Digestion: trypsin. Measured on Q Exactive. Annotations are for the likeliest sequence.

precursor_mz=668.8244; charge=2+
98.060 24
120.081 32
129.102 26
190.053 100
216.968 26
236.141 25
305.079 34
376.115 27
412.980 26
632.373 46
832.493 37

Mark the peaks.
129.102 is y1-H2O; 190.053 is b1; 305.079 is b2; 376.115 is b3; 632.373 is y5; 832.493 is y7

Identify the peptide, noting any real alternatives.
(+42.01)-M(+15.99)DAETVSELRK (confidence 99%)

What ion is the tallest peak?
It is b1 at m/z 190.053: the first residue (M), charge 1+.

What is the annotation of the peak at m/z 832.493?
At m/z 832.493: y7, corresponding to the last 7 residues (TVSELRK), charge 1+.

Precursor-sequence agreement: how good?
The error is +0.2 ppm, given a calculated m/z of 668.8243.